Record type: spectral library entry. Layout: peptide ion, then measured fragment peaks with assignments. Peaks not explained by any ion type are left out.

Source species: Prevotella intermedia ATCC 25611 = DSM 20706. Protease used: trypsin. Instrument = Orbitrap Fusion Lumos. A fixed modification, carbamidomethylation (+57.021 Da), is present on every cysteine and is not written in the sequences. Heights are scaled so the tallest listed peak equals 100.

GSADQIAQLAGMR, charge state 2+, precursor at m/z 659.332
101.071; 3% immonium Q
117.066; 3% a2
145.061; 7% b2
159.076; 2% int(SA)
175.119; 13% y1
187.071; 4% int(AD)
198.087; 15% b3-H2O
200.103; 3% int(AQ)
214.155; 3% int(QI-CO)
216.098; 5% b3
242.150; 2% int(QI)
244.093; 15% int(DQ)
274.104; 3% int(SAD)
306.160; 2% y2
313.115; 5% b4-H2O
313.188; 4% int(QIA)
315.130; 7% int(ADQ)
331.125; 11% b4
357.177; 2% int(DQI)
363.181; 16% y3
417.192; 3% y4-NH3
428.214; 2% int(ADQI)
434.219; 19% y4
441.173; 6% b5-H2O
442.158; 3% b5-NH3
459.185; 6% b5
544.274; 3% a6
547.303; 20% y5
554.258; 4% b6-H2O
572.270; 3% b6
675.362; 26% y6
729.372; 4% y7-NH3
746.399; 100% y7
859.483; 38% y8
970.516; 6% y9-NH3
987.542; 13% y9
1085.547; 3% y10-NH3
1102.571; 9% y10
Certainty: near certain, 99%

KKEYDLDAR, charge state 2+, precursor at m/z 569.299
84.080; 38% immonium K-NH3
86.096; 9% immonium L/I
101.107; 9% a1
112.087; 4% immonium R-NH3
136.076; 4% immonium Y
157.108; 10% y1-H2O
158.092; 4% y1-NH3
175.119; 21% y1
229.130; 3% y2-NH3
230.150; 6% int(KE-CO)
240.171; 8% b2-NH3
246.156; 100% y2
257.197; 9% b2
258.146; 4% int(KE)
368.227; 5% b3-H2O
386.238; 4% b3
474.267; 18% y4
505.252; 14% y8²⁺
589.294; 11% y5
664.332; 3% b5
752.356; 29% y6
863.384; 8% y7-H2O
881.398; 75% y7
892.437; 15% b7
1009.493; 30% y8
Certainty: near certain, 99%

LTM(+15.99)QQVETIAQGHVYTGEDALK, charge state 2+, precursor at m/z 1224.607
129.102; 10% y1-H2O
130.086; 9% y1-NH3
147.112; 20% y1
215.138; 8% b2
257.124; 21% int(QQ)
260.196; 14% y2
276.101; 35% int(M(+15.99)Q)
331.233; 32% y3
344.163; 22% b3-H2O
362.173; 13% b3
377.148; 18% int(TM(+15.99)Q)
404.159; 33% int(M(+15.99)QQ)
446.260; 24% y4
490.232; 22% b4
503.227; 11% int(M(+15.99)QQV)
505.207; 24% int(TM(+15.99)QQ)
554.292; 10% b5-CH4SO
601.267; 12% b5-NH3
618.291; 30% b5
632.325; 37% y6
699.354; 9% b6-H2O
700.339; 9% b6-NH3
717.358; 21% b6
733.372; 51% y7
782.401; 9% b7-CH4SO
896.435; 100% y8
929.440; 13% b8-H2O
947.447; 10% b8
995.503; 42% y9
1132.563; 35% y10
1189.583; 76% y11
1192.602; 16% precursor-CH4SO²⁺
1299.631; 9% b12-NH3
1300.620; 28% y12-NH3
1317.642; 23% y12
1370.666; 10% y13-H2O
1388.679; 94% y13
1501.760; 36% y14
1602.812; 41% y15
1713.844; 16% y16-H2O
1731.852; 52% y16
1830.918; 25% y17
1941.945; 9% y18-NH3
Certainty: near certain, 99%

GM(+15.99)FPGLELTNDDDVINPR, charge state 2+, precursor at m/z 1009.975
120.080; 59% immonium F
155.081; 28% int(PG)
171.113; 13% int(GL)
175.119; 42% y1
205.064; 59% b2
212.103; 14% int(NP)
217.133; 16% int(FP-CO)
228.135; 12% int(IN)
245.129; 20% int(FP)
268.165; 28% int(PGL)
272.172; 54% y2
302.150; 22% int(FPG)
352.133; 15% b3
369.188; 11% y3-NH3
386.215; 37% y3
397.208; 49% int(PGLE)
499.299; 24% y4
510.293; 12% int(PGLEL)
598.369; 42% y5
713.395; 48% y6
828.423; 41% y7
834.417; 39% y15²⁺
943.450; 21% y8
1057.490; 37% y9
1158.540; 100% y10
1271.623; 78% y11
1382.661; 11% y12-H2O
1383.652; 17% y12-NH3
1400.667; 49% y12
1513.745; 17% y13
1570.767; 19% y14
1667.824; 47% y15
Certainty: near certain, 99%

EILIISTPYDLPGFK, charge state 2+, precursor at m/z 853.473
147.112; 9% y1
199.180; 21% int(IL-CO)
215.139; 42% a2
225.124; 10% b2-H2O
227.175; 16% int(IL)
243.134; 75% b2
302.150; 10% int(PGF)
338.207; 14% b3-H2O
356.218; 75% b3
376.150; 20% int(PYD)
441.306; 8% a4
448.255; 100% y4
469.301; 13% b4
561.340; 13% y5
936.483; 33% y8
1124.558; 17% y10
1237.650; 19% y11
Certainty: near certain, 99%

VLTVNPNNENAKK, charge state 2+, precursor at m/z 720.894
129.102; 16% y1-H2O
130.086; 5% y1-NH3
147.112; 10% y1
173.128; 26% int(TV-CO)
185.164; 41% a2
200.139; 3% int(AK)
201.123; 15% int(TV)
213.159; 46% b2
214.118; 11% int(VN)
215.138; 7% int(LT)
275.207; 7% y2
296.196; 39% b3-H2O
314.207; 33% b3
315.166; 12% int(TVN)
326.146; 5% int(NPN)
346.244; 5% y3
395.264; 13% b4-H2O
455.187; 7% int(PNNE)
457.737; 15% y8²⁺
460.287; 9% y4
506.247; 4% y9-NH3²⁺
506.746; 5% y9-NH3²⁺ iso1
509.307; 5% b5-H2O
514.759; 10% y9²⁺
527.318; 5% b5
564.291; 4% y10²⁺
569.231; 6% int(PNNEN)
589.326; 5% y5
640.267; 7% int(PNNENA)
703.374; 7% y6
817.414; 7% y7
896.450; 5% y8-H2O
897.445; 9% y8-NH3
914.468; 100% y8
1010.503; 6% y9-H2O
1011.488; 17% y9-NH3
1028.509; 58% y9
1127.578; 13% y10
1211.596; 4% y11-NH3
1228.626; 27% y11
Certainty: near certain, 99%